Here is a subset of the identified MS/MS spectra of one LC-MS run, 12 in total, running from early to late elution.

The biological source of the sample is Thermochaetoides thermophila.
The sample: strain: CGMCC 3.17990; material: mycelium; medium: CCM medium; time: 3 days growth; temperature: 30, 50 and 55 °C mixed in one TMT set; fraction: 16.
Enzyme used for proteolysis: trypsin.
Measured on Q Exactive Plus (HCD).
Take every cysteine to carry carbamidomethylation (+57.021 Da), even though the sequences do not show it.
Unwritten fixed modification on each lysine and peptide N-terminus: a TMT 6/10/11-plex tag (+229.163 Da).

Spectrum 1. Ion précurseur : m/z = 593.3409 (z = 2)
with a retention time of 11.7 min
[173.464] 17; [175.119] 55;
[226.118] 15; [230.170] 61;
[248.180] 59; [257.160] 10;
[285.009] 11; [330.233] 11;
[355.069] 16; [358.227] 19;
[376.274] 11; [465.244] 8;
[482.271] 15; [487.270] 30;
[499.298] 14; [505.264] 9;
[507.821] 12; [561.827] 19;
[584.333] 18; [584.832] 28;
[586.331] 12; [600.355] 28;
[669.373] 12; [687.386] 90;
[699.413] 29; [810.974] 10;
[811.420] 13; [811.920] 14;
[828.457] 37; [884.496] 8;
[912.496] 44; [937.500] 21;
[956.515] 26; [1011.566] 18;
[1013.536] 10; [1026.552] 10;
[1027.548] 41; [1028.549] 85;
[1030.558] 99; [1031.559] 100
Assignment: QELSPQVR
Estimated confidence: 99%
Protein's organism: Chaetomium thermophilum
Explained peaks: 175.119 y1; 499.298 y4; 586.331 y5; 699.413 y6; 828.457 y7; 358.227 b1; 487.270 b2; 600.355 b3; 687.386 b4; 912.496 b6; 1011.566 b7; 257.160 y2-17; 482.271 y4-17; 669.373 b4-18; 330.233 a1; 884.496 a6; 584.333 precursor-18^2; 584.832 precursor-17^2; 226.118 int. PQ; 230.170 intact tag

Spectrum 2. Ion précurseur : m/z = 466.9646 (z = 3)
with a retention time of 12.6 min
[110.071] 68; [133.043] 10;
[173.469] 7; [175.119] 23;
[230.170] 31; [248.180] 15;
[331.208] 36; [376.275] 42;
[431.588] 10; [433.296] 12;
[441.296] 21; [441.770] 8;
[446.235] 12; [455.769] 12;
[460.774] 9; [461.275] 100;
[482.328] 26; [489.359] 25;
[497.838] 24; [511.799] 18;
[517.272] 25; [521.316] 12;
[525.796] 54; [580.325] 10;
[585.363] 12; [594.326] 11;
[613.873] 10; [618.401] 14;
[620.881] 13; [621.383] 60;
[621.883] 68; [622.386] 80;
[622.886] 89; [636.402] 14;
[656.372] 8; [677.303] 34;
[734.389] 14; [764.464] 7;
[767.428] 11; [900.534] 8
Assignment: LRPGQEIK
Estimated confidence: 90%
Protein's organism: Chaetomium thermophilum
Explained peaks: 376.275 y1; 489.359 y2; 618.401 y3; 900.534 y6; 455.769 b6^2; 441.770 y6-18^2; 482.328 b2-17; 636.402 b4-17; 764.464 b5-17; 230.170 intact tag

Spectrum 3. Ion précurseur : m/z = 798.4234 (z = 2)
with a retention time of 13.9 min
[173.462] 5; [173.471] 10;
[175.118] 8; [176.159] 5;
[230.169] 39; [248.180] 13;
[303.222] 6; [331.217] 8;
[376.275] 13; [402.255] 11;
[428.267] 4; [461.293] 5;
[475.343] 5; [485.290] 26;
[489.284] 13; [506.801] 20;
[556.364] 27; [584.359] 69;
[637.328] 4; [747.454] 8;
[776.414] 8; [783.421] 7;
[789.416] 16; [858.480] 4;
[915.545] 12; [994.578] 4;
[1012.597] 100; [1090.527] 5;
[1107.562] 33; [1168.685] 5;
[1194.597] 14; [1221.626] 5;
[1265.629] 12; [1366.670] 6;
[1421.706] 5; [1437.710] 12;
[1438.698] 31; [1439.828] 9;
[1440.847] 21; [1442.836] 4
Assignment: TASPSSSSSSLLSR
Estimated confidence: 90%
Protein's organism: Chaetomium thermophilum
Explained peaks: 175.118 y1; 1107.562 y11; 1194.597 y12; 1265.629 y13; 331.217 b1; 402.255 b2; 489.284 b3; 1221.626 b11; 1421.706 b13; 1090.527 b10-18; 303.222 a1; 461.293 a3; 789.416 precursor-18^2; 230.169 intact tag

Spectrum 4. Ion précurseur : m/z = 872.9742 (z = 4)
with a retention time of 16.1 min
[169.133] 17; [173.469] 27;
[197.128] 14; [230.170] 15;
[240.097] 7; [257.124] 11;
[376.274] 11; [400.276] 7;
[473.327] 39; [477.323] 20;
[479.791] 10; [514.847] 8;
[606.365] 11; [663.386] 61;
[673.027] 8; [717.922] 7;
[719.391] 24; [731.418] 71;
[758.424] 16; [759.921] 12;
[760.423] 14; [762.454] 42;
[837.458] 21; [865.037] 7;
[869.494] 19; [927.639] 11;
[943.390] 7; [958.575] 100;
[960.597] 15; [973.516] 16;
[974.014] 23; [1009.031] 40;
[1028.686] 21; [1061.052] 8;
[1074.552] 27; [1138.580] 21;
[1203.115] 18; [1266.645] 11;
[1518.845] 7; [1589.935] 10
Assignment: AVTAADTTSGKPNGSQAMQQQPVVGETK
Estimated confidence: 90%
Protein's organism: Chaetomium thermophilum
Explained peaks: 376.274 y1; 477.323 y2; 606.365 y3; 663.386 y4; 762.454 y5; 958.575 y7; 479.791 y7^2; 400.276 b2; 758.424 b6; 731.418 b11^2; 473.327 a3; 169.133 int. PV-28; 197.128 int. PV; 257.124 int. QQ; 230.170 intact tag

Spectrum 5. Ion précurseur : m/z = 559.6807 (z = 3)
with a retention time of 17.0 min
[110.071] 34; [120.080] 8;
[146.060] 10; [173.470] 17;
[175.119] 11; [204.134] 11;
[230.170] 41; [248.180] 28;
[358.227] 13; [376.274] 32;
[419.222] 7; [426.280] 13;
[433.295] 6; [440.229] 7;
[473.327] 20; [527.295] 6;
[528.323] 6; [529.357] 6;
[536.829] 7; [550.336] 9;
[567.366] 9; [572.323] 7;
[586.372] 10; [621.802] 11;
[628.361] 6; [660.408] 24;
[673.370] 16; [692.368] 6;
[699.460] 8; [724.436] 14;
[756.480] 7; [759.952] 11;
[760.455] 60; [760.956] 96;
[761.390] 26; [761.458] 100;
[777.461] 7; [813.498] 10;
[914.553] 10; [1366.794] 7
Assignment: QWAETVKK
Estimated confidence: 90%
Protein's organism: Chaetomium thermophilum
Explained peaks: 376.274 y1; 567.366 y6^2; 660.408 y7^2; 358.227 b1; 230.170 intact tag

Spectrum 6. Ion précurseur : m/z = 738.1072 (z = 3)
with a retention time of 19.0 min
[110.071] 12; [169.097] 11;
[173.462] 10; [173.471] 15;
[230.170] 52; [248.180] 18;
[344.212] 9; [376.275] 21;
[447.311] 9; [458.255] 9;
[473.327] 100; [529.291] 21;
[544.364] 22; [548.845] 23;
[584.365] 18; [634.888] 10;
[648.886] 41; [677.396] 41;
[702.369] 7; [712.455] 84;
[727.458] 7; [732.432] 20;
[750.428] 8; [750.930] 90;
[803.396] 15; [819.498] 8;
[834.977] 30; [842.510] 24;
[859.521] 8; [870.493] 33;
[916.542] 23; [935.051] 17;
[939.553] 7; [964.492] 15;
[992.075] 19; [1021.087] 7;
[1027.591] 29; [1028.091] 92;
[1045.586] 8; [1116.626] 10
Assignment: NGGAPLKAEGFPAAPK
Estimated confidence: 99%
Protein's organism: Chaetomium thermophilum
Explained peaks: 376.275 y1; 473.327 y2; 544.364 y3; 712.455 y5; 859.521 y6; 916.542 y7; 1045.586 y8; 1116.626 y9; 842.510 y12^2; 935.051 y15^2; 344.212 b1; 458.255 b3; 529.291 b4; 548.845 b7^2; 584.365 b8^2; 648.886 b9^2; 677.396 b10^2; 750.930 b11^2; 834.977 b13^2; 870.493 b14^2; 732.432 precursor-17^3; 169.097 int. AP; 230.170 intact tag

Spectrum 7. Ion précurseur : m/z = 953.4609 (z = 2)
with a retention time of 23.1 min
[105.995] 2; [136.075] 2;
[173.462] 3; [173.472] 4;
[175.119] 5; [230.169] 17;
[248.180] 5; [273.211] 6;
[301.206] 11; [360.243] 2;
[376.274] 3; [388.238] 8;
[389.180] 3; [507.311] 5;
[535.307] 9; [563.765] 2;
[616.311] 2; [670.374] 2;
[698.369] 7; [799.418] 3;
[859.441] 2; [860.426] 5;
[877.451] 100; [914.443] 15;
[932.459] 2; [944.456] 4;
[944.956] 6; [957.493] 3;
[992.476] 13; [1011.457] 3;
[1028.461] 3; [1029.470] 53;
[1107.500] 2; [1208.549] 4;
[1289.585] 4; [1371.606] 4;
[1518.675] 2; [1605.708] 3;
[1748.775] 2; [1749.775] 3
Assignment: ASFYTDDPYQNLSR
Estimated confidence: 99%
Protein's organism: Chaetomium thermophilum
Explained peaks: 175.119 y1; 877.451 y7; 992.476 y8; 1107.500 y9; 1208.549 y10; 1371.606 y11; 1518.675 y12; 1605.708 y13; 301.206 b1; 388.238 b2; 535.307 b3; 698.369 b4; 799.418 b5; 914.443 b6; 1029.470 b7; 1289.585 b9; 859.441 y7-18; 860.426 y7-17; 1011.457 b7-18; 273.211 a1; 360.243 a2; 507.311 a3; 670.374 a4; 944.456 precursor-18^2; 389.180 int. PYQ; 616.311 int. PYQNL; 136.075 imm Y; 230.169 intact tag; 944.956 precursor-18^2 isotope

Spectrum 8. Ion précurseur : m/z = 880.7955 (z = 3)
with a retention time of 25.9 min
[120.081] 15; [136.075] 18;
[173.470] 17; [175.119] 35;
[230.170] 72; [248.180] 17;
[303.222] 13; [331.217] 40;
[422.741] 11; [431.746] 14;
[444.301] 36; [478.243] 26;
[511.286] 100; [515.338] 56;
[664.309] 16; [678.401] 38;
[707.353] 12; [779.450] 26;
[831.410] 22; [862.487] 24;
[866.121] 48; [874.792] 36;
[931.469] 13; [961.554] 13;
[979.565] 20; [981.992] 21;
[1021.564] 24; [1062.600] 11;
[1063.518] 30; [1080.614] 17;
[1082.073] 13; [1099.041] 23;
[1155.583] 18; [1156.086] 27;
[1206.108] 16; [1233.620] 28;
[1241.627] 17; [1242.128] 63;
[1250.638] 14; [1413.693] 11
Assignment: TLAYTTVTFYNDKGEMTAR
Estimated confidence: 99%
Protein's organism: Chaetomium thermophilum
Explained peaks: 175.119 y1; 478.243 y4; 664.309 y6; 1021.564 y7; 511.286 y7^2; 1250.638 y9; 1413.693 y10; 707.353 y10^2; 831.410 y12^2; 931.469 y14^2; 981.992 y15^2; 1063.518 y16^2; 1099.041 y17^2; 1155.583 y18^2; 331.217 b1; 444.301 b2; 515.338 b3; 678.401 b4; 779.450 b5; 979.565 b7; 1080.614 b8; 1082.073 b15^2; 862.487 b6-18; 961.554 b7-18; 1062.600 b8-18; 303.222 a1; 874.792 precursor-18^3; 120.081 imm F; 136.075 imm Y; 230.170 intact tag; 1156.086 y18^2 isotope

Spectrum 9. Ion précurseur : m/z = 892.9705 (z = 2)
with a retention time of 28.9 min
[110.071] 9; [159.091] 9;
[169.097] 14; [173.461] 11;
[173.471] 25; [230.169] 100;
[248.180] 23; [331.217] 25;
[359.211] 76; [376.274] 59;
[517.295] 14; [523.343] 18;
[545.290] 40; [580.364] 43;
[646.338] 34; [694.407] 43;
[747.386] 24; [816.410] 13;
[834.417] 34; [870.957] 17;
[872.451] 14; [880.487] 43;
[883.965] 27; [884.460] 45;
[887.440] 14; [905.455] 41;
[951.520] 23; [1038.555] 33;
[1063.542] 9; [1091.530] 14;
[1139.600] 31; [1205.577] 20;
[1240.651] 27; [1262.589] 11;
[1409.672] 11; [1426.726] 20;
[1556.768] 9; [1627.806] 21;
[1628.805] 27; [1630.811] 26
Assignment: EWTTSAWNGFK
Estimated confidence: 99%
Protein's organism: Chaetomium thermophilum
Explained peaks: 376.274 y1; 523.343 y2; 580.364 y3; 694.407 y4; 880.487 y5; 951.520 y6; 1038.555 y7; 1139.600 y8; 1240.651 y9; 1426.726 y10; 359.211 b1; 545.290 b2; 646.338 b3; 747.386 b4; 834.417 b5; 905.455 b6; 1091.530 b7; 1205.577 b8; 1262.589 b9; 1409.672 b10; 816.410 b5-18; 887.440 b6-18; 331.217 a1; 517.295 a2; 1063.542 a7; 883.965 precursor-18^2; 884.460 precursor-17^2; 159.091 imm W; 230.169 intact tag

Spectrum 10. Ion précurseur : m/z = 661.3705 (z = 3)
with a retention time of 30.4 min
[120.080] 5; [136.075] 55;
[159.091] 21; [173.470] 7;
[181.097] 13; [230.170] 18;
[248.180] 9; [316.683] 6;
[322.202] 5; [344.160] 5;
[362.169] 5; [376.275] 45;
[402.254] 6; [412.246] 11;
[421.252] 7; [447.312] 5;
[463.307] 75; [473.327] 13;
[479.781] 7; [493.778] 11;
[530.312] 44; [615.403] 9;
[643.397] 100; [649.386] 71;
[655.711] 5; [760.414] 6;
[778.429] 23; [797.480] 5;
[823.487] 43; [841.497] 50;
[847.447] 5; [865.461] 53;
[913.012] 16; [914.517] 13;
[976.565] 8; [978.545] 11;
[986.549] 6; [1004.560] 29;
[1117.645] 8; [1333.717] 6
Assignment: TAQLPTYLSEWSK
Estimated confidence: 99%
Protein's organism: Chaetomium thermophilum
Explained peaks: 376.275 y1; 463.307 y2; 649.386 y3; 778.429 y4; 865.461 y5; 978.545 y6; 402.254 b2; 530.312 b3; 643.397 b4; 841.497 b6; 1004.560 b7; 1117.645 b8; 1333.717 b10; 316.683 y3-17^2; 760.414 y4-18; 847.447 y5-18; 823.487 b6-18; 986.549 b7-18; 615.403 a4; 976.565 a7; 344.160 int. PTY-18; 362.169 int. PTY; 136.075 imm Y; 159.091 imm W; 230.170 intact tag

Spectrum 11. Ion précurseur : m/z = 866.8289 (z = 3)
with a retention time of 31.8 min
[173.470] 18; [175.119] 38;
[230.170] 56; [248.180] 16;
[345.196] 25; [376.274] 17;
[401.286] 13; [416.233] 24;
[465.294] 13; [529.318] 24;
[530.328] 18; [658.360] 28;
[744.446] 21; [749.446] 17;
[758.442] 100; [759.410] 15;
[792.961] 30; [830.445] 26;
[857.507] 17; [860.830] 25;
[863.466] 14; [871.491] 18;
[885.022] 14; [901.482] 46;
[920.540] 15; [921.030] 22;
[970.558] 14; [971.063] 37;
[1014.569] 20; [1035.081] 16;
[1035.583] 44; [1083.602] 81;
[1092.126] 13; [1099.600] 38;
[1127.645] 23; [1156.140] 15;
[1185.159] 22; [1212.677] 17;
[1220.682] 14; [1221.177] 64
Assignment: DAIETAAISGKPEVVEELLR
Estimated confidence: 99%
Protein's organism: Chaetomium thermophilum
Explained peaks: 175.119 y1; 401.286 y3; 530.328 y4; 758.442 y6; 857.507 y7; 1083.602 y9; 749.446 y11^2; 792.961 y12^2; 885.022 y14^2; 920.540 y15^2; 971.063 y16^2; 1035.583 y17^2; 1092.126 y18^2; 1127.645 y19^2; 345.196 b1; 416.233 b2; 529.318 b3; 658.360 b4; 759.410 b5; 830.445 b6; 901.482 b7; 1014.569 b8; 871.491 b13^2; 921.030 b14^2; 970.558 b15^2; 1035.081 b16^2; 1099.600 b17^2; 1156.140 b18^2; 1212.677 b19^2; 860.830 precursor-18^3; 230.170 intact tag

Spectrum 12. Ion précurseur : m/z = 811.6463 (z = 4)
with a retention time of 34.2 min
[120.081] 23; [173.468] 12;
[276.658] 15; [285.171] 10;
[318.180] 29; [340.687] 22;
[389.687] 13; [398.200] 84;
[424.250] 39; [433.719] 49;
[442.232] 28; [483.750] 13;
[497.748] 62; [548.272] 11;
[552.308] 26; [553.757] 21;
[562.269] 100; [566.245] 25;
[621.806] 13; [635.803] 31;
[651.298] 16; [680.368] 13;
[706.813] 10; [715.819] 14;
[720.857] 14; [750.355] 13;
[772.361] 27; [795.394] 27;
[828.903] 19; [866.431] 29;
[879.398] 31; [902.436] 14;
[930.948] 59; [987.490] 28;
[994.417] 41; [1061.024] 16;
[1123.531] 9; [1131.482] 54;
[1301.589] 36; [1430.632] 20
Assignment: GHQQDAQEFLGFLLEGLHDECSQVTR
Estimated confidence: 99%
Protein's organism: Chaetomium thermophilum
Explained peaks: 750.355 y6; 879.398 y7; 994.417 y8; 1131.482 y9; 566.245 y9^2; 1301.589 y11; 651.298 y11^2; 1430.632 y12; 715.819 y12^2; 772.361 y13^2; 828.903 y14^2; 902.436 y15^2; 930.948 y16^2; 987.490 y17^2; 1061.024 y18^2; 424.250 b2; 552.308 b3; 276.658 b3^2; 680.368 b4; 340.687 b4^2; 795.394 b5; 398.200 b5^2; 866.431 b6; 433.719 b6^2; 497.748 b7^2; 1123.531 b8; 562.269 b8^2; 635.803 b9^2; 720.857 b11^2; 706.813 y12-18^2; 389.687 b5-17^2; 553.757 b8-17^2; 318.180 int. FLG; 120.081 imm F